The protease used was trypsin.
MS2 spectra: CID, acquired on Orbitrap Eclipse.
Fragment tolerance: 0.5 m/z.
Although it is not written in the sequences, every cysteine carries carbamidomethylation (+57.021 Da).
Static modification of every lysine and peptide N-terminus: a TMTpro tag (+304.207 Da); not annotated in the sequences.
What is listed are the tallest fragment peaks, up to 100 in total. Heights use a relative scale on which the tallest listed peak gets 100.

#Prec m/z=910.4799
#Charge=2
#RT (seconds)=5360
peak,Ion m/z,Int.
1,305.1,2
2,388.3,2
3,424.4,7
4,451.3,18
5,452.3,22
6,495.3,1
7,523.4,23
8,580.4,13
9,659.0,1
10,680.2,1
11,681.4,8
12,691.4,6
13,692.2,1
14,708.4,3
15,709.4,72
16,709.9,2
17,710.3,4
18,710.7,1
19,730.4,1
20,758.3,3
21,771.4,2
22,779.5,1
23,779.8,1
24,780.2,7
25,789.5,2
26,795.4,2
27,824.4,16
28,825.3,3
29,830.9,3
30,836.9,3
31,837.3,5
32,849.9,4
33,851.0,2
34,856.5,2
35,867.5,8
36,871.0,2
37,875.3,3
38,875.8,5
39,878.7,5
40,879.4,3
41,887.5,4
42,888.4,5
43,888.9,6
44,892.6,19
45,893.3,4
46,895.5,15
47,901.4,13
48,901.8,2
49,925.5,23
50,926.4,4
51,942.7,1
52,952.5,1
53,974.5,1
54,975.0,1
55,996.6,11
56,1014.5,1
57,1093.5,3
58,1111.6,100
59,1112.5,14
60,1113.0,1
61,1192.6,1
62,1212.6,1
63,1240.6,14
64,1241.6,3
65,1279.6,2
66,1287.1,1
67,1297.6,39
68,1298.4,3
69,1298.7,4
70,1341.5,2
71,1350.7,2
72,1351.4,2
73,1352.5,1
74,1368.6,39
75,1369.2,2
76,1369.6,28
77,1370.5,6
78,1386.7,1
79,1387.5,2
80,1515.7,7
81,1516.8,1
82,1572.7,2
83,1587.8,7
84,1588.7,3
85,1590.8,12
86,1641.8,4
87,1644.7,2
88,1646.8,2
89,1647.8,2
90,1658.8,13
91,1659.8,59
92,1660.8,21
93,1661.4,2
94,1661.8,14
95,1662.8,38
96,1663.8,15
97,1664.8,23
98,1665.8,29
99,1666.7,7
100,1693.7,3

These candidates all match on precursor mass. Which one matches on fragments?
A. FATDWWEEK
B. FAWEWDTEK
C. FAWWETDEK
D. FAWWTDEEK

Candidate D, FAWWTDEEK.

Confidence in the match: 0.99
Annotation: 451.3: y1, 580.4: y2, 824.4: y4, 925.5: y5, 1111.6: y6, 1297.6: y7, 1368.6: y8, 452.3: b1, 523.4: b2, 895.5: b4, 996.6: b5, 1240.6: b7, 424.4: a1, 681.4: a3, 867.5: a4, 709.4: y3 or b3, 901.4: precursor-H2O++, 825.3: y4 iso1, 926.4: y5 iso1, 1112.5: y6 iso1, 1241.6: b7 iso1